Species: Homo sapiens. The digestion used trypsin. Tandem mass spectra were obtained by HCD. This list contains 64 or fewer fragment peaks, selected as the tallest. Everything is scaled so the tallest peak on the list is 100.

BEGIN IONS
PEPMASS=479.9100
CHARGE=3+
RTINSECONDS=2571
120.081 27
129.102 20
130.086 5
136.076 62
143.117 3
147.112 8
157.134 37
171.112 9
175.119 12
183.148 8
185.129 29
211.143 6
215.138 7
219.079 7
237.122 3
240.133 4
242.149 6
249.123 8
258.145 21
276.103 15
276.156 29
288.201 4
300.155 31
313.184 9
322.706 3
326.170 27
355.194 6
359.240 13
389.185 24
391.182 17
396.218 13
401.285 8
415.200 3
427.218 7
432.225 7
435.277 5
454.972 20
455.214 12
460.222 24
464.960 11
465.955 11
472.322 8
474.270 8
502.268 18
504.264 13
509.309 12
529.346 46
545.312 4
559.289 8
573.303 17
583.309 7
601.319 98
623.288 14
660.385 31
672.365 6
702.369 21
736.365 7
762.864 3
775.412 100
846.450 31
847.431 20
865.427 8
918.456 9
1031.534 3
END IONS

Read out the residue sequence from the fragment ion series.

The precursor's neutral mass is 1436.708 Da, given m/z 479.9100 and charge 3+.

y series, reading in from the C-terminus, initial value water plus a proton (19.018):
y1 147.112: +128.094 = K
y2 276.156: +129.044 = E
y3 391.182: +115.026 = D
y4 504.264: +113.082 = L/I
y5 601.319: +97.055 = P
y6 702.369: +101.050 = T
y7 865.427: +163.058 = Y
Mass difference, last y ion to MH+: 572.29 = an unassigned stretch

b series, N-terminal end first, starting from the mass of a proton (1.007):
b2 171.112: +170.105 = possibly A + V, or G + L/I (order not shown)
b3 242.149: +71.037 = A
b4 389.185: +147.036 = M(+15.99)
b5 502.268: +113.083 = L/I
b6 573.303: +71.035 = A
b7 736.365: +163.062 = Y

These singly charged ions give only part of the sequence: <gap 170.105>AM[Oxidation]LAYTPLDEK. Each L may be isoleucine.

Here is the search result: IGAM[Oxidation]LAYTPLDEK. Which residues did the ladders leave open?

- IG: calculated 170.106, observed 170.105
The whole peptide comes to 1436.722 Da, against 1436.708 measured.

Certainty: good
Interpreted peaks: y5 601.319; Imm-Y 136.076; internal LA-CO 157.134; internal LA 185.129; y2 276.156; internal PLD 326.170; b4 389.185; y8-NH3 2+ 460.222; y6 702.369; y2-H2O 258.145; y1-H2O 129.102; b5 502.268; y3 391.182; b6 573.303; internal GAM[Oxidation] 276.103; y4 504.264; b6-CH4SO 509.309; internal PLDE 455.214; y8-H2O 918.456; b2 171.112; y1 147.112; a5 474.270; internal PL-CO 183.148; y7 865.427; b7 736.365; internal TPLD 427.218; internal AM[Oxidation] 219.079; y5-H2O 583.309; internal PL 211.143; b7-CH4SO 672.365; b3 242.149; y1-NH3 130.086; a6 545.312; a2 143.117; y9-H2O 1031.534